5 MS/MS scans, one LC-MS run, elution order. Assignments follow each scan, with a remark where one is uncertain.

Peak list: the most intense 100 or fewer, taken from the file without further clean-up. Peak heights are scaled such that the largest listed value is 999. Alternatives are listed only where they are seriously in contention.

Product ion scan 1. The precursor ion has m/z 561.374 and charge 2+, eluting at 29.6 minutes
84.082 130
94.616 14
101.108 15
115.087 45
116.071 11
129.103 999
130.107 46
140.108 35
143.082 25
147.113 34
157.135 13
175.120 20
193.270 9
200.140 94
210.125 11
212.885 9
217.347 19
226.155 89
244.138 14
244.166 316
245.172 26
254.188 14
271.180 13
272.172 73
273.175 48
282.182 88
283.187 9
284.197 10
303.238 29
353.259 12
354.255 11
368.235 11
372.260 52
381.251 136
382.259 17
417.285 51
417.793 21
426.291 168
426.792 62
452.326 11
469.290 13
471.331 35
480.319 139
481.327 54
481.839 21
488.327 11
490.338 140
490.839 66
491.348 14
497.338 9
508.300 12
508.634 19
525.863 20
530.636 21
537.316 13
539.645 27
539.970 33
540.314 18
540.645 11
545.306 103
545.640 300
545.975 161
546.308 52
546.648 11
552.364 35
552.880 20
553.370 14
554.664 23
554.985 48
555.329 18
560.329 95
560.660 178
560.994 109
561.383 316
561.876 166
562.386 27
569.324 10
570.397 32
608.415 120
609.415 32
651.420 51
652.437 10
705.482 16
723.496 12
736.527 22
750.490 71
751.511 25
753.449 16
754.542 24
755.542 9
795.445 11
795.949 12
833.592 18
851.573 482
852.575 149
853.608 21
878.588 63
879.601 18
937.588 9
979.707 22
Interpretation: AAKPK(prop)VVKPK
Chance of being right: 0.90
Mods: propionylation on K5; Residues the ladder does not order: none
Ions assigned: y1 (147.113); y2 (244.166); y3 (372.260); y4 (471.331); y5 (570.397); y7 (851.573); y7²⁺ (426.291); y8²⁺ (490.338); y9²⁺ (525.863); b2 (143.082); b3 (271.180); b4 (368.235); b6 (651.420); b7 (750.490); b8 (878.588); b9²⁺ (488.327); y1-H2O (129.103); y2-H2O (226.155); a2 (115.087); precursor-H2O²⁺ (552.364); internal PK(prop)V (381.251); internal PK(prop)VV (480.319); internal PK(prop)VVK (608.415); imm(K-NH3) (84.082); imm(K) (101.108); y1-H2O M+1 (130.107); y2 M+1 (245.172); y7²⁺ M+1 (426.792); internal PK(prop)VV M+1 (481.327); y8²⁺ M+1 (490.839); internal PK(prop)VVK M+1 (609.415); y7 M+1 (852.575)

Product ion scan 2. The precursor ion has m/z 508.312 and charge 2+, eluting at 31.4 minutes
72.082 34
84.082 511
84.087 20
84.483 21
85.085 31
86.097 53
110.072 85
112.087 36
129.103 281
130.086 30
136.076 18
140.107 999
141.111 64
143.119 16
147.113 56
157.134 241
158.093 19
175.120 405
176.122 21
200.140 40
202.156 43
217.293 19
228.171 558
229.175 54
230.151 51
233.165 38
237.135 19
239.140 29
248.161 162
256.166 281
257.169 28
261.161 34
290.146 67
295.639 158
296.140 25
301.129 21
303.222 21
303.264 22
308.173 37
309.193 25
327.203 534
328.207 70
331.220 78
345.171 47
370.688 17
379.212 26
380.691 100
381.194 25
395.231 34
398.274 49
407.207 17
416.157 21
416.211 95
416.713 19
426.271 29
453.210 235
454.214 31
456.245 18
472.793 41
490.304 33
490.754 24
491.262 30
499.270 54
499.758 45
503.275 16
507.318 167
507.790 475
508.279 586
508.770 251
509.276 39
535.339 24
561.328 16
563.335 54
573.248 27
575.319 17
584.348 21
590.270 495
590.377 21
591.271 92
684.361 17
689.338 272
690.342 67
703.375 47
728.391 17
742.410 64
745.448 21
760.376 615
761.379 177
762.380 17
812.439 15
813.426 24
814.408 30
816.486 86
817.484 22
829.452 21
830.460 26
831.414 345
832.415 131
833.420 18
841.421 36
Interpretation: AKAK(prop)ELATK
Chance of being right: 0.30
Could also be: AK(prop)AKELATK (0.05)
These differ only in where the modification sits.
Ions assigned under the best match: y1 (147.113); y2 (248.161); y5 (561.328); y6 (745.448); y7 (816.486); y8²⁺ (472.793); b2 (200.140); b5 (584.348); y1-H2O (129.103); y1-NH3 (130.086); y2-H2O (230.151); imm(K-NH3) (84.082); imm(L/I) (86.097); imm(K-NH3) M+1 (85.085); y7 M+1 (817.484)

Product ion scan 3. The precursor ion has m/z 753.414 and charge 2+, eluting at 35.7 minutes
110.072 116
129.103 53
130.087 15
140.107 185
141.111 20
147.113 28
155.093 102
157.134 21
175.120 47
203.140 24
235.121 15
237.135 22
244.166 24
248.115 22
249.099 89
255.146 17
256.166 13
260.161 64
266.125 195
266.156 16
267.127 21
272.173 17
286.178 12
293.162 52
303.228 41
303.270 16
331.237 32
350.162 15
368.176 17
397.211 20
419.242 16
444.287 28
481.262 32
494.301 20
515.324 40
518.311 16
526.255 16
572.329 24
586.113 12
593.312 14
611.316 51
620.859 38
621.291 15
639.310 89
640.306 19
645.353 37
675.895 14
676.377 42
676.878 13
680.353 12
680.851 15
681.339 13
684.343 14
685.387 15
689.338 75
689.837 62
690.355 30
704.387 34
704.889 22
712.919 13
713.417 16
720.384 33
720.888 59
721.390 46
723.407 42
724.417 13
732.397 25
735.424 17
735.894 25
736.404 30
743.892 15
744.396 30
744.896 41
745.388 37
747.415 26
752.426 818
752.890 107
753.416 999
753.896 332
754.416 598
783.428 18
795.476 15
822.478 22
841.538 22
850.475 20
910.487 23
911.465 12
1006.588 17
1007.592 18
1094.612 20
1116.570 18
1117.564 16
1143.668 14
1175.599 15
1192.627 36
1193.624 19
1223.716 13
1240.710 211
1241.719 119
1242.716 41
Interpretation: HQPHK(prop)VTQYK(prop)K
Chance of being right: 0.90
Mods: propionylation on K5 and propionylation on K10; Residues the ladder does not order: H1-Q2, T7-Q8
Ions assigned: y1 (147.113); y2 (331.237); y3 (494.301); y5 (723.407); y6 (822.478); y7 (1006.588); y8 (1143.668); y8²⁺ (572.329); y9 (1240.710); y9²⁺ (620.859); b2 (266.125); b6 (783.428); b9 (1175.599); b10²⁺ (680.353); y1-H2O (129.103); y1-NH3 (130.087); y10-H2O²⁺ (675.895); y10-NH3²⁺ (676.377); b2-H2O (248.115); b2-NH3 (249.099); precursor-NH3²⁺ (744.896); precursor²⁺ (753.416); internal PHK(prop) (419.242); internal PHK(prop)V (518.311); internal PHK(prop)VTQ (747.415); imm(H) (110.072); b2 M+1 (267.127); y10-NH3²⁺ M+1 (676.878); b10²⁺ M+1 (680.851); y5 M+1 (724.417); y7 M+1 (1007.592); y9 M+1 (1241.719); y9 M+2 (1242.716)

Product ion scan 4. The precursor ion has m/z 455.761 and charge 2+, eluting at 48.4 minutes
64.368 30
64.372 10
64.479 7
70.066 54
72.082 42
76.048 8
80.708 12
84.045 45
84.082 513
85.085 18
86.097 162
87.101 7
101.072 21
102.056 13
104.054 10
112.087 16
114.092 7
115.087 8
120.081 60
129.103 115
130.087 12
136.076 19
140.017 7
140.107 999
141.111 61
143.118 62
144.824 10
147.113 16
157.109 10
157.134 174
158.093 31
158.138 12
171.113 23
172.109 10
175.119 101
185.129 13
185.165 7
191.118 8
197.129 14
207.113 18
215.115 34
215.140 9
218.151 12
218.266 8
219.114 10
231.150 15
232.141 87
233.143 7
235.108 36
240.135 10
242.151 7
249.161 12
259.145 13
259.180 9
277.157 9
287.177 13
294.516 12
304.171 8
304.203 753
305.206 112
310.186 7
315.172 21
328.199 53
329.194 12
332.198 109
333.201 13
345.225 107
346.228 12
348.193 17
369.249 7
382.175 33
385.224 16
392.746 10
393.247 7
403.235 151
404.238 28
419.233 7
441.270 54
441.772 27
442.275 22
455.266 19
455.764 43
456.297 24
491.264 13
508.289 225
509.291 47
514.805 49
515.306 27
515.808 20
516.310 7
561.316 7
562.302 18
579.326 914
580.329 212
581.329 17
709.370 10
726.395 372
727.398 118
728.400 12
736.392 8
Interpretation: K(prop)FAYLGR
Chance of being right: 0.50
Could also be: (prop)-KFAYLGR (0.40)
These differ only in where the modification sits.
Ions assigned under the best match: y1 (175.119); y2 (232.141); y3 (345.225); y4 (508.289); y5 (579.326); y6 (726.395); b2 (332.198); b3 (403.235); y1-H2O (157.109); y1-NH3 (158.093); y2-NH3 (215.115); y3-NH3 (328.199); y4-NH3 (491.264); y5-NH3 (562.302); y6-NH3 (709.370); b2-NH3 (315.172); b3-H2O (385.224); a1 (157.134); a2 (304.203); precursor²⁺ (455.764); internal LG-CO (143.118); internal LG (171.113); internal FA-CO (191.118); internal AY-CO (207.113); internal FA (219.114); internal AY (235.108); internal YL-CO (249.161); internal YL (277.157); internal AYL (348.193); internal FAY (382.175); imm(L/I) (86.097); imm(R-NH3) (112.087); imm(F) (120.081); imm(Y) (136.076); imm(L/I) M+1 (87.101); a1 M+1 (158.138); y2 M+1 (233.143); a2 M+1 (305.206); b2 M+1 (333.201); y3 M+1 (346.228); b3 M+1 (404.238); y4 M+1 (509.291); y5 M+1 (580.329); y5 M+2 (581.329); y6 M+1 (727.398); y6 M+2 (728.400)

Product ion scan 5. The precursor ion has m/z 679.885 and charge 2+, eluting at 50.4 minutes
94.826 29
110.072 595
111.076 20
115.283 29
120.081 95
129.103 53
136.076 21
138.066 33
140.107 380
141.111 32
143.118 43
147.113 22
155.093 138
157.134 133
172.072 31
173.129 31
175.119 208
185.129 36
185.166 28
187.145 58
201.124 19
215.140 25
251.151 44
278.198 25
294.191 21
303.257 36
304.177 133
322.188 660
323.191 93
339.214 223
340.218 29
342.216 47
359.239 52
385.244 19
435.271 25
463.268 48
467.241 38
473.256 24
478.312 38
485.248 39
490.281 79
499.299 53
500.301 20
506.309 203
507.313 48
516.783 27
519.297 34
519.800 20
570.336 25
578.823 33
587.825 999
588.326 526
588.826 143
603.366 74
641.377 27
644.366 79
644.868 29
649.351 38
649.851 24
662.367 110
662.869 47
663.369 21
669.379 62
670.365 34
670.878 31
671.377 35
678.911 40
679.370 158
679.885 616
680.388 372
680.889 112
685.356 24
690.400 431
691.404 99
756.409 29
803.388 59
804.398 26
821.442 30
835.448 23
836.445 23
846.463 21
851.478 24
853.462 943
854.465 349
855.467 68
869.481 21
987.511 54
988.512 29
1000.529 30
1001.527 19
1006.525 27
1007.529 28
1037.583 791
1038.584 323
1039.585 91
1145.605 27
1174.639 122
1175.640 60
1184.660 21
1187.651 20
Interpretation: ALHK(prop)YSLMK(prop)R
Chance of being right: 0.90
Mods: propionylation on K4 and propionylation on K9; Residues the ladder does not order: none
Ions assigned: y1 (175.119); y2 (359.239); y3 (490.281); y4 (603.366); y5 (690.400); y6 (853.462); y7 (1037.583); y7²⁺ (519.297); y8 (1174.639); y8²⁺ (587.825); y9²⁺ (644.366); b2 (185.129); b3 (322.188); b4 (506.309); b5 (669.379); b6 (756.409); b7 (869.481); b8 (1000.529); b9 (1184.660); y2-NH3 (342.216); y3-NH3 (473.256); y6-H2O (835.448); y8-H2O²⁺ (578.823); b3-H2O (304.177); b7-H2O (851.478); a2 (157.134); a3 (294.191); a4 (478.312); a5 (641.377); precursor-H2O²⁺ (670.878); precursor-NH3²⁺ (671.377); precursor²⁺ (679.885); internal SL-CO (173.129); internal SL (201.124); internal LH (251.151); internal LHK(prop) (435.271); internal HK(prop)Y (485.248); imm(H) (110.072); imm(Y) (136.076); imm(H) M+1 (111.076); b3 M+1 (323.191); b4 M+1 (507.313); y7²⁺ M+1 (519.800); y8²⁺ M+1 (588.326); y8²⁺ M+2 (588.826); y9²⁺ M+1 (644.868); precursor²⁺ M+1 (680.388); precursor²⁺ M+2 (680.889); y5 M+1 (691.404); y6-H2O M+1 (836.445); y6 M+1 (854.465); y6 M+2 (855.467); b8 M+1 (1001.527); y7 M+1 (1038.584); y7 M+2 (1039.585); y8 M+1 (1175.640)

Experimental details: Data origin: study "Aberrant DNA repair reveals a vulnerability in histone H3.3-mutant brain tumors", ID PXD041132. The sample comes from Homo sapiens. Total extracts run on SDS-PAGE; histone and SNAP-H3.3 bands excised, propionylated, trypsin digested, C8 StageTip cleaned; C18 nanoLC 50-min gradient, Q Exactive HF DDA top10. Recorded for this sample: strain: U2OS; material: cells (histone gel bands from total extract). Protease: trypsin. Acquired on Q Exactive HF with HCD.